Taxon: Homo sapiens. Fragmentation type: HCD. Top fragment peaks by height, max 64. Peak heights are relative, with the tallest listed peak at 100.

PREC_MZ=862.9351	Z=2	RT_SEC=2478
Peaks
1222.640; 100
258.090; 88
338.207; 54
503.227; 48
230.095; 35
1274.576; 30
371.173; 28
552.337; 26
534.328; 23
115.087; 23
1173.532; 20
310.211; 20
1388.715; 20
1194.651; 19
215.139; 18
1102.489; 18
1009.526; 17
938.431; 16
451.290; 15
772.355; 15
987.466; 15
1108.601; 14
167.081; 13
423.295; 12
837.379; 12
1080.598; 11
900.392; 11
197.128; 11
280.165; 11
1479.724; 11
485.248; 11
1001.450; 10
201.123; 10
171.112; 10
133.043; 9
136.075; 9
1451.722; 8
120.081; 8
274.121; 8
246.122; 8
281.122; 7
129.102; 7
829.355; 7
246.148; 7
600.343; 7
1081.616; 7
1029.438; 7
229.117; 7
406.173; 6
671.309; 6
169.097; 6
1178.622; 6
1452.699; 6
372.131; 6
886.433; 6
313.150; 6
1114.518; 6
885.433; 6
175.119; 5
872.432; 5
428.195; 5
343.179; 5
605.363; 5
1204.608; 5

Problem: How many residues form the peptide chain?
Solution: A total of 16 residues.

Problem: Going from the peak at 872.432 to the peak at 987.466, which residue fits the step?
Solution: Observed 115.034, residue mass 115.027, matched to aspartate (D).

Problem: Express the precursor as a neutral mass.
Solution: M = (m/z − 1.00728) × 2 = 1723.856 Da.

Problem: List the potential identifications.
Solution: (-17.03)-QLLLTADDRVNPC(+57.02)IGG, 99%

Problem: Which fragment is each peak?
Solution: 1222.64 (b11); 258.09 (int(PC(+57.02))); 338.21 (b3); 503.23 (y5); 230.10 (int(PC(+57.02)-CO)); 1274.58 (y12); 371.17 (int(PC(+57.02)I)); 552.34 (b5); 534.33 (b5-H2O); 1173.53 (y11); 310.21 (a3); 1194.65 (a11); 215.14 (int(LT)); 1102.49 (y10); 1009.53 (b9); 451.29 (b4); 987.47 (y9); 1108.60 (b10); 423.30 (a4); 1080.60 (a10); 197.13 (a2); 1479.72 (b13); 485.25 (int(DRVN)); 171.11 (int(IG)); 133.04 (immonium C(cam)); 1451.72 (a13); 274.12 (int(C(+57.02)I)); 406.17 (y4); 372.13 (int(NPC(+57.02))); 872.43 (y8); 428.20 (int(PC(+57.02)IG)); 605.36 (b6-H2O)

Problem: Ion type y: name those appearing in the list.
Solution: y4, y5, y8, y9, y10, y11 and y12.

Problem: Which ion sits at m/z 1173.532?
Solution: The signal at m/z 1173.532 corresponds to y11, namely the last 11 residues (ADDRVNPCIGG), charge 1+.

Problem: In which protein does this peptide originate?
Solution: Fructose-bisphosphate aldolase A (ALDOA, P04075), residues 61 to 76.

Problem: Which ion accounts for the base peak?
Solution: m/z 1222.640 is identified as b11, representing the first 11 residues (QLLLTADDRVN), charge 1+.